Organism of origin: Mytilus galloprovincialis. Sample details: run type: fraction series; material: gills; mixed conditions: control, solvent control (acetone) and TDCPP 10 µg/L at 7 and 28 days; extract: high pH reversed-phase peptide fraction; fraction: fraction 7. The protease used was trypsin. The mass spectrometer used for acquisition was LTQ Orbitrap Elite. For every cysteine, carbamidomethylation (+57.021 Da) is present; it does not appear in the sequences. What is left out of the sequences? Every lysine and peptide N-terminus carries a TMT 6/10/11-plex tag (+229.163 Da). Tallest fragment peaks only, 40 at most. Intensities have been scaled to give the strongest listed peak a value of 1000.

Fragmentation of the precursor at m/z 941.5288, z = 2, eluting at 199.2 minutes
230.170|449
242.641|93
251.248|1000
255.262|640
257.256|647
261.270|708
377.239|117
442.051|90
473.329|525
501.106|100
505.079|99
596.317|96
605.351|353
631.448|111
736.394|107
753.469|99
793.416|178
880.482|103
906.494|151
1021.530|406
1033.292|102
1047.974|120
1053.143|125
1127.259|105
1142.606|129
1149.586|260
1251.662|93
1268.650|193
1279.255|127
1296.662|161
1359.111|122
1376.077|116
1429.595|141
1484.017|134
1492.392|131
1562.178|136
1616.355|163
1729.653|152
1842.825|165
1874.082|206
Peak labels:
- y2 +PK, 473.33
- b1 +F, 377.24
- b3 +VE, 605.35
- b4 +M, 736.39
- b5 +G, 793.42
- b6 +L, 906.49
- b7 +D, 1021.53
- b8 +Q, 1149.59
- b9 +F, 1296.66
- tag ion, 230.17
Leading candidate: FVEMGLDQFIPK
Confidence: confident
Formula: C83[13C]8H142N16[15N]2O22S
Theoretical neutral mass: 1881.0476 Da
Backbone bonds with an ion: 9 of 11
Protein: Dynein heavy chain, axonemal (MGAL_10B002920, A0A8B6BVQ6)
Location: 867-878
Protein's organism: Mytilus galloprovincialis
Observed mass: 1881.043 Da
Residues the ladder does not order: V2-E3, P11-K12